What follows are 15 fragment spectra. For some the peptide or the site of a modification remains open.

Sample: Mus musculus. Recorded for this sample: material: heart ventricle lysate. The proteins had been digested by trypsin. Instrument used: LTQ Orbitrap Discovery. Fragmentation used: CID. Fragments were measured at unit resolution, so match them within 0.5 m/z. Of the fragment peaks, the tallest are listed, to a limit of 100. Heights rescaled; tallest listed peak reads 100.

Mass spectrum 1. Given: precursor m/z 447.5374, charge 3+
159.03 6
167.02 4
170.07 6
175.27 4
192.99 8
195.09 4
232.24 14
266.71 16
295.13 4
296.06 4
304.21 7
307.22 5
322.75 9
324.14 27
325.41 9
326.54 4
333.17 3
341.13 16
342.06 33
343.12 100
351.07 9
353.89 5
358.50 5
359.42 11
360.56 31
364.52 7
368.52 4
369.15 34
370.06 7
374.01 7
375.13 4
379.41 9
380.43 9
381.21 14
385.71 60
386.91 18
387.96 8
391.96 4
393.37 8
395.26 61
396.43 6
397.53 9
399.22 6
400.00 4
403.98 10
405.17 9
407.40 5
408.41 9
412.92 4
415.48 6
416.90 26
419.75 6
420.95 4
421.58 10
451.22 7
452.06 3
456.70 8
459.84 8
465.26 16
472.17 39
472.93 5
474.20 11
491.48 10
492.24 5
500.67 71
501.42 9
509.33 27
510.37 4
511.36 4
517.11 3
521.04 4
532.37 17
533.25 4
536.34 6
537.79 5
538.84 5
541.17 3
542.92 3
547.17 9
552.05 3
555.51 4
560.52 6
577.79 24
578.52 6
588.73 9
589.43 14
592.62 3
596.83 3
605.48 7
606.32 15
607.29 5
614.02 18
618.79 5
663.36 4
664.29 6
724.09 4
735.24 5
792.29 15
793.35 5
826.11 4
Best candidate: WH[Carbamidomethyl]QGNEHYGR - uncertain, 45% or WHQGNEH[Carbamidomethyl]YGR - outside chance, 10% or WHQGNE[Carbamidomethyl]HYGR - outside chance, 10% or [Carbamidomethyl]-WHQGNEHYGR - outside chance, 5% or none of these - outside chance, 30%
Annotation for the first candidate: 175.27 y1 | 232.24 y2 | 266.71 y4^2+ | 381.21 b2 | 385.71 y9^3+ | 395.26 y3 | 396.43 y3 M+1 | 416.90 y7^2+ | 509.33 b3 | 510.37 b3 M+1 | 532.37 y4 | 533.25 y4 M+1 | 577.79 y9^2+

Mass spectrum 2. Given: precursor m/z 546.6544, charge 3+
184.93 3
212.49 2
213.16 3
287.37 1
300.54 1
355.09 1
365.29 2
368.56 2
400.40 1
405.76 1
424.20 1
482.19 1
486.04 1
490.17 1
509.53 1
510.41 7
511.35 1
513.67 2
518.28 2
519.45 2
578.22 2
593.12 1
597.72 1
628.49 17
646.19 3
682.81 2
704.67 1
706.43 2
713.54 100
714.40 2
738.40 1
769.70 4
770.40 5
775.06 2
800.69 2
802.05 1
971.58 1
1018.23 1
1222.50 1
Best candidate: VLGIANVLFH[Carbamidomethyl]LEQK - uncertain, 60% or VLGIANVLFHLE[Carbamidomethyl]QK - outside chance, 10% or none of these - outside chance, 30%
Annotation for the first candidate: 213.16 b2 | 628.49 y10^2+ | 682.81 b12^2+ | 713.54 y12^2+ | 770.40 y13^2+ | 971.58 y7

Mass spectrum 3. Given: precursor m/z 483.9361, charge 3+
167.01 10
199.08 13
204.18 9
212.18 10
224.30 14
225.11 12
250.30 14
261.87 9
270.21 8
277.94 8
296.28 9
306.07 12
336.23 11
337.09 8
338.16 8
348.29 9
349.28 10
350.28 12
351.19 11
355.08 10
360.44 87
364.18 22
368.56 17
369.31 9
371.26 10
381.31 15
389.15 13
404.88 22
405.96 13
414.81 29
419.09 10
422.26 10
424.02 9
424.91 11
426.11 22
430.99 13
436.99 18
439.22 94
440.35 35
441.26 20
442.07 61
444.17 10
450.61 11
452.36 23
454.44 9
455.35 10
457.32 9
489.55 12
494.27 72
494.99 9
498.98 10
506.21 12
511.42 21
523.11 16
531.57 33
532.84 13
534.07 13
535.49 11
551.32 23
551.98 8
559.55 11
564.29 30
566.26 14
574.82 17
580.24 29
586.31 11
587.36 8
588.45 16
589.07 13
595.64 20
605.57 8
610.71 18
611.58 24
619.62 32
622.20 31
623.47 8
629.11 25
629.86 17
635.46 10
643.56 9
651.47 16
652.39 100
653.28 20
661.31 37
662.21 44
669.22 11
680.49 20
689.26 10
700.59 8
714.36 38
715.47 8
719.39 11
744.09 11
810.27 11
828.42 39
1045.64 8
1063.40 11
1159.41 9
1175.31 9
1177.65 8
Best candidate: [Carbamidomethyl]-HEGLKNYYLKK - favoured, 70% or H[Carbamidomethyl]EGLKNYYLKK - outside chance, 5% or none of these - outside chance, 25%
Annotation for the first candidate: 167.01 a1 | 306.07 b2-H2O | 368.56 b6^2+ | 371.26 y3-NH3 | 414.81 y6^2+ | 494.27 b4 | 531.57 b8^2+ | 535.49 y8^2+ | 551.32 y4 | 564.29 y9^2+ | 588.45 b9^2+ | 622.20 b5 | 652.39 b10^2+ | 714.36 y5 | 715.47 y5 M+1 | 828.42 y6

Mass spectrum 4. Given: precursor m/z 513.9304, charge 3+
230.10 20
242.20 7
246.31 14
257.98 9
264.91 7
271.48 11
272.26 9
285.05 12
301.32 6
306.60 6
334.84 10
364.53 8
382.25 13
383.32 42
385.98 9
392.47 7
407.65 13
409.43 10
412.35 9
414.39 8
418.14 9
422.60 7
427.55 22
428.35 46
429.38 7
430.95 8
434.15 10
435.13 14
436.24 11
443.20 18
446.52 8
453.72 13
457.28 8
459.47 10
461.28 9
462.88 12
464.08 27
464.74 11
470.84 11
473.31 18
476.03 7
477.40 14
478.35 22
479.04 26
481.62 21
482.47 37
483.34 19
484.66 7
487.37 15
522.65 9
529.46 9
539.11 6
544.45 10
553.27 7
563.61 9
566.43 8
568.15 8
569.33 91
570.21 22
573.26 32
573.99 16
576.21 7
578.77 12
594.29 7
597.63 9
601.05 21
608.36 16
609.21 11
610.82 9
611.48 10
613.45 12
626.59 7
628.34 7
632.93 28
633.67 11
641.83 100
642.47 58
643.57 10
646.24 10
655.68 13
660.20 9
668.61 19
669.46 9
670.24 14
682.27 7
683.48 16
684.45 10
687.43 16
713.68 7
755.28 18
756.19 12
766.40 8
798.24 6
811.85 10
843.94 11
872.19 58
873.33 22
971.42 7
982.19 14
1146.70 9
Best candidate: [Carbamidomethyl]-TVHYEGGAVSVHAR - favoured, 65% or TVH[Carbamidomethyl]YEGGAVSVHAR - outside chance, 5% or none of these - outside chance, 30%
Annotation for the first candidate: 246.31 y2 | 383.32 y3 | 392.47 b7-H2O^2+ | 427.55 y9^2+ | 482.47 y4 | 569.33 y5 | 570.21 y5 M+1 | 573.26 y11^2+ | 641.83 y12^2+ | 668.61 y6 | 669.46 y6 M+1 | 683.48 b13^2+ | 687.43 b5 | 971.42 b9

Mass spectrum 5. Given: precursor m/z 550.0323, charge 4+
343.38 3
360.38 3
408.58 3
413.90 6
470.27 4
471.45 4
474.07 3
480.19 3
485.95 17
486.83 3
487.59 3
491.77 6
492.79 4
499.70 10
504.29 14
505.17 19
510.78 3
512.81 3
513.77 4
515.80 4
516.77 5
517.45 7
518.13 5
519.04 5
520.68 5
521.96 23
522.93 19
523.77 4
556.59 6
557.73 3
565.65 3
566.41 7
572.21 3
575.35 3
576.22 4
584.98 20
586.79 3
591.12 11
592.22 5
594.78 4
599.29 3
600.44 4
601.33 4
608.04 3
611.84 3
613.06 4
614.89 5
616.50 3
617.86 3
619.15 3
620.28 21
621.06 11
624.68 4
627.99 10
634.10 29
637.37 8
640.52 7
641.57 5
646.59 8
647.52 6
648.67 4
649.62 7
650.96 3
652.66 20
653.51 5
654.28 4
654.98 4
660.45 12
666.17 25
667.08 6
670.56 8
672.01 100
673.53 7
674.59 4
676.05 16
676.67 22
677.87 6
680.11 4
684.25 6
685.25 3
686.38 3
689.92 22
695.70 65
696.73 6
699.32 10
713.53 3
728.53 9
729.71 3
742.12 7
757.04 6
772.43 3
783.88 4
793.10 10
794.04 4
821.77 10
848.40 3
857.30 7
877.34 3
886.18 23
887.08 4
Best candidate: [Carbamidomethyl]-LANKEESEKERPEEQAPR - uncertain, 45% or LANKEESEKE[Carbamidomethyl]RPEEQAPR - outside chance, 10% or LANKEESE[Carbamidomethyl]KERPEEQAPR - outside chance, 5% or none of these - uncertain, 40%
Annotation for the first candidate: 620.28 y10^2+ | 676.67 y17^3+ or y11-NH3^2+ | 728.53 y12^2+ | 793.10 y13^2+

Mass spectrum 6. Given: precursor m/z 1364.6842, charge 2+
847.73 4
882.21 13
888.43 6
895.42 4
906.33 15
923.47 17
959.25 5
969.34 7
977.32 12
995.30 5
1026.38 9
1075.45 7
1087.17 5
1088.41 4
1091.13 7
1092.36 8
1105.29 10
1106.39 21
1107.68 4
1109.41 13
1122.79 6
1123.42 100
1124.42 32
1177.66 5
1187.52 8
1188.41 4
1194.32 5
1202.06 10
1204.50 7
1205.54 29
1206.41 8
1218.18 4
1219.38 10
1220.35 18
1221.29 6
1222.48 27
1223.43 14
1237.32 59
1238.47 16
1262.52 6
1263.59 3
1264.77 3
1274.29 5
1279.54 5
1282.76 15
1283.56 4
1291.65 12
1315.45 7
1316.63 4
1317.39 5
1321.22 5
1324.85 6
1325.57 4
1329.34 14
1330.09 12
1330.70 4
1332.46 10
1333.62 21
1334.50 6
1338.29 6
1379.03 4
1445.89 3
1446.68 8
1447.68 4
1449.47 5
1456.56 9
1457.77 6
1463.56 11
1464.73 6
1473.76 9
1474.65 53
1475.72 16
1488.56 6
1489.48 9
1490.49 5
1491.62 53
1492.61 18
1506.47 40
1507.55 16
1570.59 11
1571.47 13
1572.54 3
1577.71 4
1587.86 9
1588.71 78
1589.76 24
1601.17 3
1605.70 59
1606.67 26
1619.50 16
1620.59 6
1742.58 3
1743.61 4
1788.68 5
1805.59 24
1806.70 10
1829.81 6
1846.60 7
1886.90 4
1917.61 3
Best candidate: QRPGQGLE[Carbamidomethyl]WIGVINPGSGGTNYNEK - outside chance, 15% or [Carbamidomethyl]-QRPGQGLEWIGVINPGSGGTNYNEK - outside chance, 15% or none of these - favoured, 70%
Annotation for the first candidate: 882.21 y8 | 895.42 a8 | 906.33 b8-NH3 | 923.47 b8 | 969.34 y9 | 1026.38 y10 | 1092.36 b9-NH3 | 1105.29 y11-H2O | 1106.39 y11-NH3 | 1109.41 b9 | 1123.42 y11 | 1124.42 y11 M+1 | 1204.50 b10-H2O | 1205.54 b10-NH3 | 1206.41 b10-NH3 M+1 | 1219.38 y12-H2O | 1220.35 y12-NH3 | 1221.29 y12-NH3 M+1 | 1222.48 b10 | 1223.43 b10 M+1 | 1237.32 y12 | 1238.47 y12 M+1 | 1262.52 b11-NH3 | 1263.59 b11-NH3 M+1 | 1279.54 b11 | 1291.65 b24^2+ or y24-H2O^2+ | 1332.46 y13-H2O | 1449.47 y14 | 1473.76 b13-H2O | 1474.65 b13-NH3 | 1475.72 b13-NH3 M+1 | 1488.56 y15-H2O | 1489.48 y15-NH3 | 1490.49 y15-NH3 M+1 | 1491.62 b13 | 1492.61 b13 M+1 | 1506.47 y15 | 1507.55 y15 M+1 | 1577.71 a14 | 1588.71 b14-NH3 | 1589.76 b14-NH3 M+1 | 1605.70 b14 | 1606.67 b14 M+1 | 1619.50 y16 | 1620.59 y16 M+1 | 1788.68 y17-NH3 | 1805.59 y17 | 1806.70 y17 M+1 | 1829.81 b17-NH3 | 1886.90 b18-NH3

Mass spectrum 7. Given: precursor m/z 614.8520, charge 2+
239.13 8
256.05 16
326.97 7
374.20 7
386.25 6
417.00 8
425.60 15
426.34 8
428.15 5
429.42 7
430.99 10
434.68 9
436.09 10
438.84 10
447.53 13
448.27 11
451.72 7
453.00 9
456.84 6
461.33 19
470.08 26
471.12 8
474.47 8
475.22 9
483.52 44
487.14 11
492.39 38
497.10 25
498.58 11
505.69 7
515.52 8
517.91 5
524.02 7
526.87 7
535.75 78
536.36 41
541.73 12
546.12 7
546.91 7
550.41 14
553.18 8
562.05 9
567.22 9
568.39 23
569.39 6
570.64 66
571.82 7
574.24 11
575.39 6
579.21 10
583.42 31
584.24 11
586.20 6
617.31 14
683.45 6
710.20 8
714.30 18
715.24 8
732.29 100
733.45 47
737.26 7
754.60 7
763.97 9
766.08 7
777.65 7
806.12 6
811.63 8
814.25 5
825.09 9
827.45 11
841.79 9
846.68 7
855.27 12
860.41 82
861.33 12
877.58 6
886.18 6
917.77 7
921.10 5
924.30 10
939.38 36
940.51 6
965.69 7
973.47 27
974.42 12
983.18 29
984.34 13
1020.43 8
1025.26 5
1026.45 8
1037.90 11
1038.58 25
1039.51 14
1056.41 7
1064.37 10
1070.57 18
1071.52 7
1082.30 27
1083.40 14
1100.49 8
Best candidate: [Carbamidomethyl]-TPIKDAATGAVK - favoured, 75% or none of these - outside chance, 25%
Annotation: 256.05 b2 | 374.20 y4 | 475.22 y5 | 492.39 b10^2+ | 497.10 b4 | 535.75 y11^2+ | 617.31 y7 | 714.30 y8-H2O | 732.29 y8 | 733.45 y8 M+1 | 737.26 b7-NH3 | 855.27 b8 | 860.41 y9 | 861.33 y9 M+1 | 973.47 y10 | 974.42 y10 M+1 | 1070.57 y11 | 1071.52 y11 M+1

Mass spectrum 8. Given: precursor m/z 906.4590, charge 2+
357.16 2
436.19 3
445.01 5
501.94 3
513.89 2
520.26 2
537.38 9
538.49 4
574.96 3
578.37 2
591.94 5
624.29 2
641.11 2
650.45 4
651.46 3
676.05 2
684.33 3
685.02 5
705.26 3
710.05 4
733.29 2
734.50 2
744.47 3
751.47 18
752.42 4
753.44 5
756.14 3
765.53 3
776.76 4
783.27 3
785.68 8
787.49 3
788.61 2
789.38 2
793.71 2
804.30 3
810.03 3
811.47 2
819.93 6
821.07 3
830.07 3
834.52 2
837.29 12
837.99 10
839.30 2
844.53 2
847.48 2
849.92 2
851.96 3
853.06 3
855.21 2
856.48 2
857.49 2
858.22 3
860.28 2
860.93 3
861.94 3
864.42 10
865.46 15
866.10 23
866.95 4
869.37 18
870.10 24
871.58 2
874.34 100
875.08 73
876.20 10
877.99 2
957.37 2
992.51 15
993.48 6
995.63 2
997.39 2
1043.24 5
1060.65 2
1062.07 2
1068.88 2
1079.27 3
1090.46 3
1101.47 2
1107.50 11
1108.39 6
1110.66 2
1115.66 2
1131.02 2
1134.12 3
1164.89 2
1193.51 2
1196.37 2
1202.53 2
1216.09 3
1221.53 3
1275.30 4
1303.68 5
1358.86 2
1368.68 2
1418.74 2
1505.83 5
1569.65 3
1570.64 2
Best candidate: [Carbamidomethyl]-NASDM[Oxidation]IDKLTLTFNR - favoured, 75% or none of these - outside chance, 25%
Annotation: 436.19 y3 | 445.01 b4 | 537.38 y4 | 538.49 y4 M+1 | 574.96 b5-NH3 | 650.45 y5 | 705.26 b6 | 751.47 y6 | 752.42 y6 M+1 | 864.42 y7 | 992.51 y8 | 993.48 y8 M+1 | 1090.46 y9-NH3 | 1107.50 y9 | 1108.39 y9 M+1 | 1202.53 y10-H2O | 1569.65 y13 | 1570.64 y13 M+1

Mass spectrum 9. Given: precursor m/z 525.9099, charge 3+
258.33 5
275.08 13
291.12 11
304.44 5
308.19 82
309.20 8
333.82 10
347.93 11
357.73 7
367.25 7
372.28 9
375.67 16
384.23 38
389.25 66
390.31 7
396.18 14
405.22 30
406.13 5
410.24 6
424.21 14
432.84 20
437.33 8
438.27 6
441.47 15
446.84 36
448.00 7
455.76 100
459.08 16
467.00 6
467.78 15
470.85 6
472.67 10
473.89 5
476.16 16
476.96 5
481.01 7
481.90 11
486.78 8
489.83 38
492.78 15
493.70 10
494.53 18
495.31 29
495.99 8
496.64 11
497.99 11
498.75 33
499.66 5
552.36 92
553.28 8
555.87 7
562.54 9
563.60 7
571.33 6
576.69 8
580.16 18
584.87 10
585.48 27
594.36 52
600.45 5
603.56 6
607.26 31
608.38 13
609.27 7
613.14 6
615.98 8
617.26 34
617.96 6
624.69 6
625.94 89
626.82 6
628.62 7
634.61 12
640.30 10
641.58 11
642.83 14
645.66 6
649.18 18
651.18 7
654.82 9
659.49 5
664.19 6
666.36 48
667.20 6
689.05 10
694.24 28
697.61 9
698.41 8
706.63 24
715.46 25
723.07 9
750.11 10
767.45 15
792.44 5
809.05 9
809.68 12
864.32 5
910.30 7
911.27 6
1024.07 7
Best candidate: IH[Carbamidomethyl]PSDSDTNYNQK - uncertain, 40% or [Carbamidomethyl]-IHPSDSDTNYNQK - outside chance, 30% or none of these - outside chance, 30%
Annotation for the first candidate: 275.08 y2 | 308.19 b2 | 333.82 y5^2+ | 347.93 b6^2+ | 384.23 y6^2+ | 389.25 y3 | 390.31 y3 M+1 | 396.18 b7-H2O^2+ | 405.22 b3 or b7^2+ | 446.84 b8-H2O^2+ | 455.76 b8^2+ | 552.36 y4 | 553.28 y4 M+1 | 594.36 b10^2+ | 607.26 b5 | 608.38 b5 M+1 | 666.36 y5 | 667.20 y5 M+1 | 694.24 b6 | 715.46 b12^2+ | 767.45 y6

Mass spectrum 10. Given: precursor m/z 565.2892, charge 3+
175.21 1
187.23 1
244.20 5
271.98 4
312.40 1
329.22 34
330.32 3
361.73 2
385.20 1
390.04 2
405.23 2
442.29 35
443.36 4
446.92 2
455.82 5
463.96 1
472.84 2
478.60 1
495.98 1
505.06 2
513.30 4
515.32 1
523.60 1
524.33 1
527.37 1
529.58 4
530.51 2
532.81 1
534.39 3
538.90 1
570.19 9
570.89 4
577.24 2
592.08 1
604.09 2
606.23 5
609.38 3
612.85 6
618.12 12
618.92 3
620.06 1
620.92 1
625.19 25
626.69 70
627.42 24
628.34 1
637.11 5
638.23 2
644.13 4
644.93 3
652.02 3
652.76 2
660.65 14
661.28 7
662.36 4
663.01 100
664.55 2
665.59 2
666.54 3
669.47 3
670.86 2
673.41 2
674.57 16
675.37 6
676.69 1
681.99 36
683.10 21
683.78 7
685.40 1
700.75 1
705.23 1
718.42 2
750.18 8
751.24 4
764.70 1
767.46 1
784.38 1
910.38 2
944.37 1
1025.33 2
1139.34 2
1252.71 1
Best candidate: [Carbamidomethyl]-SNQHLIC[Carbamidomethyl]DNLLPGR - favoured, 65% or SNQH[Carbamidomethyl]LIC[Carbamidomethyl]DNLLPGR - outside chance, 5% or none of these - outside chance, 30%
Annotation for the first candidate: 329.22 y3 | 442.29 y4 | 443.36 y4 M+1 | 455.82 b7^2+ | 513.30 b8^2+ | 570.19 b9^2+ | 618.12 b10-H2O^2+ or b10-NH3^2+ | 626.69 b10^2+ | 637.11 b5 | 638.23 b5 M+1 | 669.47 y6 | 674.57 b11-H2O^2+ | 718.42 y12^2+ | 750.18 b6 | 751.24 b6 M+1 | 1139.34 b9

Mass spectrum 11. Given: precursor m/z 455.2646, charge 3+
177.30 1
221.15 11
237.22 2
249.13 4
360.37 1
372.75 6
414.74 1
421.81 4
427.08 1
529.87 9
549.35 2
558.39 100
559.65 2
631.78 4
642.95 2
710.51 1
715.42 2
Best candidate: TFGGGTKLEIK[Carbamidomethyl]R - uncertain, 60% or TFGGGTKLELK[Carbamidomethyl]R - outside chance, 5% or TFGGGTKLE[Carbamidomethyl]IKR - outside chance, 5% or none of these - outside chance, 30%
Annotation for the first candidate: 221.15 a2 | 249.13 b2 | 421.81 y11^3+ | 529.87 y9^2+ | 558.39 y10^2+ | 631.78 y11^2+ | 715.42 y5

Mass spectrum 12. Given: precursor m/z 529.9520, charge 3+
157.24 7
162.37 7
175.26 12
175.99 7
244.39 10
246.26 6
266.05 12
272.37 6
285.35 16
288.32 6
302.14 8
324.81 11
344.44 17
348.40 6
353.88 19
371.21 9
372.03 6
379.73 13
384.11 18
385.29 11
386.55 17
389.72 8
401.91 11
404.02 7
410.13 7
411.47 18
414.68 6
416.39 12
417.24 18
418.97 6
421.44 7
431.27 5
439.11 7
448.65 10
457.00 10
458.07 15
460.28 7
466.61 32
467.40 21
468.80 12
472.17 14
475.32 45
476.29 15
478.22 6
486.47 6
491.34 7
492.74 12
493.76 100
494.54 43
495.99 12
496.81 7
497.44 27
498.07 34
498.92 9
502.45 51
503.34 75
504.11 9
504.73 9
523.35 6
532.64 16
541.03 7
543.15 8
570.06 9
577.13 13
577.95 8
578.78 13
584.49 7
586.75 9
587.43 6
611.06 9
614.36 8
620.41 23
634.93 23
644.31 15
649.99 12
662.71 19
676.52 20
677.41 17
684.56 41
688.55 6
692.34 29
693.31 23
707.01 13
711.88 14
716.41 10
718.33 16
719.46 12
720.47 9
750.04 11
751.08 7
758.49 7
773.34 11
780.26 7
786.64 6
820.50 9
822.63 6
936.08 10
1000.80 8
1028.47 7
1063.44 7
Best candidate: [Carbamidomethyl]-M[Oxidation]PLKLLTNHYER - favoured, 75% or none of these - outside chance, 25%
Annotation: 175.26 y1 | 272.37 b4^2+ | 302.14 b2 | 410.13 y6^2+ | 466.61 y7^2+ | 492.74 b8^2+ | 523.35 y8^2+ | 543.15 b4 | 692.34 y11^2+ | 718.33 y5

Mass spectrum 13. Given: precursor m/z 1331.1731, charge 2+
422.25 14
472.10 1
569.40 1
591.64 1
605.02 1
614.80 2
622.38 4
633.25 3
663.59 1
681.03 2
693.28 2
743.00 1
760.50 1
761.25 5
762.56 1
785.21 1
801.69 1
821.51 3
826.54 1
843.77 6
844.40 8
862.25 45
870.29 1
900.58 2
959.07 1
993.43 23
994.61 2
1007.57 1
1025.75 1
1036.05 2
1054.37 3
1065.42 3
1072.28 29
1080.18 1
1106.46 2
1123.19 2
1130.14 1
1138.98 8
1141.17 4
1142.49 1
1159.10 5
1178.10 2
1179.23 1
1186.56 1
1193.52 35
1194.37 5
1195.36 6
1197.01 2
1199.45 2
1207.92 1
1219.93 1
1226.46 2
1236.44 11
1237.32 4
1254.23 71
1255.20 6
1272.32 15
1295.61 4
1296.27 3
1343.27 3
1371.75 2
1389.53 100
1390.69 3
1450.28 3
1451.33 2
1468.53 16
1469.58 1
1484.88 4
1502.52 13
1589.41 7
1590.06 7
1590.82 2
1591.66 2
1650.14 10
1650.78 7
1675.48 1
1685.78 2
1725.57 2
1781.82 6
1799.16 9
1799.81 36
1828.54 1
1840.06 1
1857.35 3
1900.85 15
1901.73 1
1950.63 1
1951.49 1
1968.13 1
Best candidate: [Carbamidomethyl]-DVLM[Oxidation]TQTPLSLPVSLGDQASISC[Carbamidomethyl]R - favoured, 70% or none of these - outside chance, 30%
Annotation: 422.25 y3 | 622.38 y5 | 633.25 b5 | 693.28 y6 | 761.25 b6 | 821.51 y7 | 844.40 b7-H2O | 862.25 b7 | 993.43 y9 | 994.61 y9 M+1 | 1054.37 b9-H2O | 1065.42 y20^2+ | 1072.28 b9 | 1138.98 y21^2+ | 1193.52 y11 | 1194.37 y11 M+1 | 1236.44 y23-H2O^2+ or y23-NH3^2+ | 1272.32 b11 | 1389.53 y13 | 1390.69 y13 M+1 | 1468.53 b13 | 1469.58 b13 M+1 | 1502.52 y14 | 1650.78 b15-H2O | 1781.82 y17-H2O | 1799.81 y17 | 1900.85 y18 | 1901.73 y18 M+1

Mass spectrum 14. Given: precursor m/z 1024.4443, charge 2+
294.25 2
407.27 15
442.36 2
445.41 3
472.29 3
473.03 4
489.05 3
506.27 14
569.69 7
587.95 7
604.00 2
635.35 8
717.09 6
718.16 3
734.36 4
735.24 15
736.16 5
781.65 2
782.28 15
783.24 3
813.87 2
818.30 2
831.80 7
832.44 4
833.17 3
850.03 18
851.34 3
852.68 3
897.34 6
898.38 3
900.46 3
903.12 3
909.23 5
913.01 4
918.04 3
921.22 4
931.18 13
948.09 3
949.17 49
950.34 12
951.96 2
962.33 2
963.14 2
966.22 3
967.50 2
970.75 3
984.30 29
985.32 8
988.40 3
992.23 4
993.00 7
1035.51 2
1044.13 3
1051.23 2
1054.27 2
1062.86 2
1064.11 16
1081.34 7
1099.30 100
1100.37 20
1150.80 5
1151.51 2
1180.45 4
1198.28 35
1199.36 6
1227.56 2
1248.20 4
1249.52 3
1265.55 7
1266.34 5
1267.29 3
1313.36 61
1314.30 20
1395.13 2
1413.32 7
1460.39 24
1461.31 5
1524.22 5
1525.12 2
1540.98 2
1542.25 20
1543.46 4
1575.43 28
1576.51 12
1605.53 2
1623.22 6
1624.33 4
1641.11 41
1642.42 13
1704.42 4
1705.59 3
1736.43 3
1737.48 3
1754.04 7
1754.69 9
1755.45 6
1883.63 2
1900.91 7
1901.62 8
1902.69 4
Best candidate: N[Deamidated]DLEDFDVDSDFEVLM[Oxidation]K - secure, 99%
Annotation: 407.27 y3 | 473.03 b4 | 489.05 y4-NH3 | 506.27 y4 | 587.95 b5 | 635.35 y5 | 717.09 b6-H2O | 735.24 b6 | 736.16 b6 M+1 | 782.28 y6 | 783.24 y6 M+1 | 833.17 b7-NH3 | 850.03 b7 | 852.68 y14^2+ | 897.34 y7 | 898.38 y7 M+1 | 909.23 y15^2+ | 921.22 a8 | 931.18 b8-H2O | 949.17 b8 | 950.34 b8 M+1 | 966.22 y8-H2O | 984.30 y8 | 985.32 y8 M+1 | 1064.11 b9 | 1081.34 y9-H2O | 1099.30 y9 | 1100.37 y9 M+1 | 1180.45 y10-H2O | 1198.28 y10 | 1199.36 y10 M+1 | 1248.20 b11-H2O | 1313.36 y11 | 1314.30 y11 M+1 | 1413.32 b12 | 1460.39 y12 | 1461.31 y12 M+1 | 1542.25 b13 | 1575.43 y13 | 1576.51 y13 M+1 | 1704.42 y14 | 1705.59 y14 M+1 | 1736.43 b15-H2O | 1754.69 b15 | 1883.63 b16-H2O | 1901.62 b16 | 1902.69 b16 M+1

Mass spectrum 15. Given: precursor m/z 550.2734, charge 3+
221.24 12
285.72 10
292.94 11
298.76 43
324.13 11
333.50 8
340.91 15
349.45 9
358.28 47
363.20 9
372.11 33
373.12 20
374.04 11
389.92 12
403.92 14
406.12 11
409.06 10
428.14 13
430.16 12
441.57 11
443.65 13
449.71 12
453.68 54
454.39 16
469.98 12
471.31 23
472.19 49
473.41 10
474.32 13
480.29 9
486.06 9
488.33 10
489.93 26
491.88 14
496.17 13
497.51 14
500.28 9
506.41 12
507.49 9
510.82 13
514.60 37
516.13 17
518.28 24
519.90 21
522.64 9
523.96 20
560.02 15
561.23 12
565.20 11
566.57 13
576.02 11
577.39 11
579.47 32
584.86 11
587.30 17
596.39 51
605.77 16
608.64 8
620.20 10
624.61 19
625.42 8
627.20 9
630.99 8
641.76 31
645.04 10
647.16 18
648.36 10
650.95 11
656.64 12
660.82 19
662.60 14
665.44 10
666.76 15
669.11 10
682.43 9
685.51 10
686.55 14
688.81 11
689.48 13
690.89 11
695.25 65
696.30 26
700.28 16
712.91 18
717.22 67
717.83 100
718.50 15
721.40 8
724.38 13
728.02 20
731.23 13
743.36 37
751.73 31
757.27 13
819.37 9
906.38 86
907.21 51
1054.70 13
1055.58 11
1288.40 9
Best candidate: SKGEH[Carbamidomethyl]FPYEQEIK - uncertain, 60% or [Carbamidomethyl]-SKGEHFPYEQEIK - outside chance, 10% or none of these - outside chance, 30%
Annotation for the first candidate: 298.76 b5^2+ | 372.11 b6^2+ | 453.68 y7^2+ | 596.39 b5 | 624.61 y9^2+ | 630.99 b10^2+ | 688.81 y10^2+ | 695.25 b11^2+ | 717.83 y11^2+ | 743.36 b6 | 751.73 b12^2+ | 906.38 y7 | 907.21 y7 M+1